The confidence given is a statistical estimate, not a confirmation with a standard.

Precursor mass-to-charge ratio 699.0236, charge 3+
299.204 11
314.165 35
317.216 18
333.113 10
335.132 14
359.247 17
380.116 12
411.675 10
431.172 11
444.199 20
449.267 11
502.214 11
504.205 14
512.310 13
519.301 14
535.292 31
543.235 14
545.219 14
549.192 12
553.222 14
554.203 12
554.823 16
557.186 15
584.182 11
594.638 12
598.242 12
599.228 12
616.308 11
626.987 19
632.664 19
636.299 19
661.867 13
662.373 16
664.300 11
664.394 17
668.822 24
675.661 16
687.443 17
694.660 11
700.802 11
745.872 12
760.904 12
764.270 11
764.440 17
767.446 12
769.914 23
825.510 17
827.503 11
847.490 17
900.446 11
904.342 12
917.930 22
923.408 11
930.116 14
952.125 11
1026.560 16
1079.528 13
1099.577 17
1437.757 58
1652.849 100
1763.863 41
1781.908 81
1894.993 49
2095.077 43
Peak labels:
mz,ion
299.20,y(3)-H2O
314.17,b(3)
317.22,y(3)
431.17,internal-TDDV
519.30,y(11) 2+
554.82,y(12) 2+
594.64,y(18) 3+
661.87,y(14) 2+
662.37,y(14) 2+ isotope
687.44,y(7)
760.90,y(16)-H2O 2+
769.91,y(16) 2+
1437.76,y(15)
1652.85,y(17)
1763.86,y(18)-H2O
1781.91,y(18)
1894.99,y(19)
Matches: {"AELENTDDVAAAAHLGTVIGK": "99%"}
Formula: C89H147N25O33; Monoisotopic mass: 2094.0593 Da; Matched intensity: 43%; Bonds covered: 10 of 20

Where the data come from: Digested with trypsin.